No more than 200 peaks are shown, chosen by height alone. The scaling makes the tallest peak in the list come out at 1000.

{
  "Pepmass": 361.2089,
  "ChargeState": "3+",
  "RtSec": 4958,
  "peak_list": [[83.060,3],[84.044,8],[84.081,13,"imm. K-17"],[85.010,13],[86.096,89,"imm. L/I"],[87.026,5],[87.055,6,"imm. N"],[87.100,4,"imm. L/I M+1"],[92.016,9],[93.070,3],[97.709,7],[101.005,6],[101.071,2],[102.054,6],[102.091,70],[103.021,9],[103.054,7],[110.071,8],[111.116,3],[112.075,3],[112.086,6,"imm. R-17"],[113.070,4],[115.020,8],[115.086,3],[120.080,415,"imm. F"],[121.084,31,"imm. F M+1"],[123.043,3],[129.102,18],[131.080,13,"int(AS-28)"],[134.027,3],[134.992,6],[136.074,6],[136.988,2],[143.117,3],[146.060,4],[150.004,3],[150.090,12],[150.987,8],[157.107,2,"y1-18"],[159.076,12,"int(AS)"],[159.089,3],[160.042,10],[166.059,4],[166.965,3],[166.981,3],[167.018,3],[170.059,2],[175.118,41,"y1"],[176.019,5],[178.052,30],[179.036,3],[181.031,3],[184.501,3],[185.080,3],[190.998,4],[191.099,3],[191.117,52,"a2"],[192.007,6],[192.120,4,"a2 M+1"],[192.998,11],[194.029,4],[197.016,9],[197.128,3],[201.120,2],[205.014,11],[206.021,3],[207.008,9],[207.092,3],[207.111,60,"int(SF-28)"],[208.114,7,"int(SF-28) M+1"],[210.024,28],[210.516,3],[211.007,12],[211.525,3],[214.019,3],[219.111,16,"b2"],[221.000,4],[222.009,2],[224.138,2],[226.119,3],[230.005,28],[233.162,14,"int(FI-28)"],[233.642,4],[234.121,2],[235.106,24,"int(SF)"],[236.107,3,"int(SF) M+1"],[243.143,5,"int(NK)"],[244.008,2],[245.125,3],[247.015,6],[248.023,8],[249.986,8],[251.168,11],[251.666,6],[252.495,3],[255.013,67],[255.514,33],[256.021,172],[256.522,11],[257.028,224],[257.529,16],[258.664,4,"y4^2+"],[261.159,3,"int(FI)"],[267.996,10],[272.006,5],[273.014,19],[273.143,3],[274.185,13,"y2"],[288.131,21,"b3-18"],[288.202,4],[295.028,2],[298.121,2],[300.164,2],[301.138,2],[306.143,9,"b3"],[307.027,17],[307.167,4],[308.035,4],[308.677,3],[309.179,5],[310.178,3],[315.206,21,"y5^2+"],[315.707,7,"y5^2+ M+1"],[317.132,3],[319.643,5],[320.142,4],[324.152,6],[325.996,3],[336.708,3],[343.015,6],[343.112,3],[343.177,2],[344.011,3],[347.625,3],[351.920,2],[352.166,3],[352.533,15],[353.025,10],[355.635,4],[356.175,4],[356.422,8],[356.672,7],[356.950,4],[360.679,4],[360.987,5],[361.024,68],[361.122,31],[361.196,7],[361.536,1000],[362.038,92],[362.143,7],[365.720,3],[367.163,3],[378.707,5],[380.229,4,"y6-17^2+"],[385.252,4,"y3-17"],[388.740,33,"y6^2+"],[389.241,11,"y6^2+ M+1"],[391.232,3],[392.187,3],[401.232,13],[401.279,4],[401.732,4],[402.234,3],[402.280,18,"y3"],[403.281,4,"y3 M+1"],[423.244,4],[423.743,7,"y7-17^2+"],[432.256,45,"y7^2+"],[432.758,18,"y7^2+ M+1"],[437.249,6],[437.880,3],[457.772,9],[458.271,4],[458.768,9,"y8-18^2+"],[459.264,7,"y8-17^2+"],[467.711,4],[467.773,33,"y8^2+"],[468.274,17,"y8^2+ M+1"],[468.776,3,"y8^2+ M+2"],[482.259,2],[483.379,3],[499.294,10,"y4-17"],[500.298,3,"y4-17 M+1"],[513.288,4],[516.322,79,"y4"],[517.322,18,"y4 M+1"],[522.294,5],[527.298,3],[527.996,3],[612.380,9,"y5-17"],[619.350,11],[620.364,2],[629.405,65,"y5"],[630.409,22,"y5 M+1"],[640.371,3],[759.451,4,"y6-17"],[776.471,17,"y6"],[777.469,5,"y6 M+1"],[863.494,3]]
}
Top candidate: FASFINKVR
Match probability: 99%
Mods: none
Calculated mass: 1080.6080 Da
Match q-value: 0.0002
Neutral mass: 1080.605 Da
Order not fixed by the main ion series: none

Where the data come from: The study covers Homo sapiens and Mus musculus. Enzyme: trypsin. Instrument used: Q Exactive.